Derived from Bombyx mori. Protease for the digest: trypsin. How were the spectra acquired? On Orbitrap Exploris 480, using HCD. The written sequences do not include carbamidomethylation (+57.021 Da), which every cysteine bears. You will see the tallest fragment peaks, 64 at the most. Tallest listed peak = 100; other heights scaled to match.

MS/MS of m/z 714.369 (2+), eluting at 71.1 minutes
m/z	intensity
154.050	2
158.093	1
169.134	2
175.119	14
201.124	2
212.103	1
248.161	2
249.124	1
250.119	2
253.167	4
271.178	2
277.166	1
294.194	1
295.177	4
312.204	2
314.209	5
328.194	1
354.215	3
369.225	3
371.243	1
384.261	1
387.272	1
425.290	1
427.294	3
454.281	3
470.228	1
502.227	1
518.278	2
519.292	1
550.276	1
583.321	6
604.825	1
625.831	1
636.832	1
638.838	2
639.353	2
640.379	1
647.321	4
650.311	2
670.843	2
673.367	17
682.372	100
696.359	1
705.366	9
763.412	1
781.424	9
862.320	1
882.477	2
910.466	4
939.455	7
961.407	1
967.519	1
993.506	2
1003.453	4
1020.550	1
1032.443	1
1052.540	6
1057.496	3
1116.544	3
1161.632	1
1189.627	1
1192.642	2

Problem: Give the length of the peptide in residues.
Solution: Peptide length = 12 residues.

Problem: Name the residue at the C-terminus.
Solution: Arginine (R)

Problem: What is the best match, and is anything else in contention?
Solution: (+42.01)-IRLPSGDEM(+15.99)PVR
Posterior probability: 0.85
Close rivals: another sequence or form (0.15)

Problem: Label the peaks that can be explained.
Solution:
| m/z | ion |
|---|---|
| 158.093 | y1-NH3 |
| 175.119 | y1 |
| 294.194 | b2-H2O |
| 295.177 | b2-NH3 |
| 312.204 | b2 |
| 354.215 | y3-NH3 |
| 371.243 | y3 |
| 425.290 | b3 |
| 454.281 | y4-CH4SO |
| 502.227 | y9²⁺ |
| 518.278 | y4 |
| 583.321 | y5-CH4SO |
| 604.825 | y11-CH4SO²⁺ |
| 636.832 | y11²⁺ |
| 647.321 | y5 |
| 682.372 | precursor-CH4SO²⁺ |
| 705.366 | precursor-H2O²⁺ |
| 763.412 | b7-H2O |
| 781.424 | b7 |
| 882.477 | a8 |
| 910.466 | b8 |
| 939.455 | y9-CH4SO |
| 993.506 | b9-CH4SO |
| 1003.453 | y9 |
| 1052.540 | y10-CH4SO |
| 1057.496 | b9 |
| 1116.544 | y10 |
| 1189.627 | b11-CH4SO |

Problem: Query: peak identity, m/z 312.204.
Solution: The peak at m/z 312.204 is assigned to b2, which represents the first 2 residues (IR), charge 1+.

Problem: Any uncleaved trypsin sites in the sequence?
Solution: 1 in total, after R2.

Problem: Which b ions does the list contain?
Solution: b2, b3, b7, b8 and b9.

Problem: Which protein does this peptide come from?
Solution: Sex-specific storage-protein 1 (SP1, P09179), residues 308 to 319; number of other genes with the same peptide: 1.